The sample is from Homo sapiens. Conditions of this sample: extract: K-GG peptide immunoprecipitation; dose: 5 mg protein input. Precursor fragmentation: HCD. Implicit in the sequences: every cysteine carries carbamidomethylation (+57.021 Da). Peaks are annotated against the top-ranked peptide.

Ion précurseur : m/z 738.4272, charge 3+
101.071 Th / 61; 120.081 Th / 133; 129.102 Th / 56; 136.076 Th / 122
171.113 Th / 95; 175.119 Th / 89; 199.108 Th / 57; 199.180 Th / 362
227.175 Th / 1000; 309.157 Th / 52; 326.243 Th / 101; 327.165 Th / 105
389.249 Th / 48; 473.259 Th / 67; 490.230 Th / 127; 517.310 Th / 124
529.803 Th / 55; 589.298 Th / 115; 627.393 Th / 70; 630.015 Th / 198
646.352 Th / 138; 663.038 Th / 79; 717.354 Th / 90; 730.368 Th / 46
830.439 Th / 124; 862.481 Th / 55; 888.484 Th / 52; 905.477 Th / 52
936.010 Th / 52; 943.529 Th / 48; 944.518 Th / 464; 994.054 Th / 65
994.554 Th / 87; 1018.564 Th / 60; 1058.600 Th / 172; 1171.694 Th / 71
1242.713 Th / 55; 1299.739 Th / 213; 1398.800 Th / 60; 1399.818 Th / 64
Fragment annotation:
  101.07 immonium Q
  136.08 immonium Y
  171.11 internal-IG
  199.11 internal-PT
  199.18 a2
  227.18 b2
  309.16 internal-PTQ-H2O
  326.24 b3
  327.17 internal-PTQ
  473.26 y9²⁺
  490.23 internal-PTQY
  529.80 y10²⁺
  589.30 internal-PTQYV
  630.02 y18³⁺
  663.04 y19³⁺
  888.48 y8
  936.01 y18-NH3²⁺
  944.52 y18²⁺
  994.05 y19²⁺
  994.55 y19²⁺+i
  1058.60 y10
  1171.69 y11
  1242.71 y12
  1299.74 y13
  1398.80 y14
Candidate: LLVPTQYVGAIIGKEGATIRN
Match probability: 90%
PTMs: none
Precursor error: +0.8 ppm
Cleavages seen: 9 of 20
Organism: Homo sapiens